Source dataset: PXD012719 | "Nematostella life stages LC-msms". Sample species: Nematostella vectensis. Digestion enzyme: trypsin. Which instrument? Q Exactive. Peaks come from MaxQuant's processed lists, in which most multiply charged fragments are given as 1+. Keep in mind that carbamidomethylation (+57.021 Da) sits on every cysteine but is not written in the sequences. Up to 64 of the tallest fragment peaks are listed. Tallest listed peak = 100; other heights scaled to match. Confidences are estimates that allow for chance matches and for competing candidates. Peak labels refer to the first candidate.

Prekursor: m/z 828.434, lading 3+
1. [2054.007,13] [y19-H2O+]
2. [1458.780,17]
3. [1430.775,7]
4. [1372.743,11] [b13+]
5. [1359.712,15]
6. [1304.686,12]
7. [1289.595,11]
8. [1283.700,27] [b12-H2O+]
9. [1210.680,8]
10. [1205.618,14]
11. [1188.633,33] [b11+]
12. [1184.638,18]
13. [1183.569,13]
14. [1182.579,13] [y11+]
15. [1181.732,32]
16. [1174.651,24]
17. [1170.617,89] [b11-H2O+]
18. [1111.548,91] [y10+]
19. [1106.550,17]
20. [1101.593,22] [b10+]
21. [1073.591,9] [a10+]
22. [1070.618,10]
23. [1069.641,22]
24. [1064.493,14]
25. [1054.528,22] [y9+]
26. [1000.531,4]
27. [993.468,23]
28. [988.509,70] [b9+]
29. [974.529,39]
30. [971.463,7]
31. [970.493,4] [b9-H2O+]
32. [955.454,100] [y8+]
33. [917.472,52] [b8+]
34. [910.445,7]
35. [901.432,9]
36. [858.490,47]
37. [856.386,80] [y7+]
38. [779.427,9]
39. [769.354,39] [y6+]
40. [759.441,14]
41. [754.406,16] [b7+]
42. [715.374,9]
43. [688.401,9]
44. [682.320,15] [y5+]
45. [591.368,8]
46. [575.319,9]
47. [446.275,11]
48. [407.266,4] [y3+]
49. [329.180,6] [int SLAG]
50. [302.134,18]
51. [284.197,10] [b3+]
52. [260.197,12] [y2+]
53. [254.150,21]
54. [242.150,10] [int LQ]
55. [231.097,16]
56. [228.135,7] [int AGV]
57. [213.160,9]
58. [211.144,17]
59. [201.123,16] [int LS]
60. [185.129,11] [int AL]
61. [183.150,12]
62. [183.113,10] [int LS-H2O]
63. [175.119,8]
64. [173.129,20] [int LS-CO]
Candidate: LGLQNDLYALSLAGVVSSCDFLK
Confidence in the match: 0.99
Calculated monoisotopic mass: 2482.2778 Da
Share of listed intensity explained: 60%
Protein: Aminopeptidase (NEMVEDRAFT_v1g240852, A7RUV9)
Species: Nematostella vectensis
Observed mass: 2482.280 Da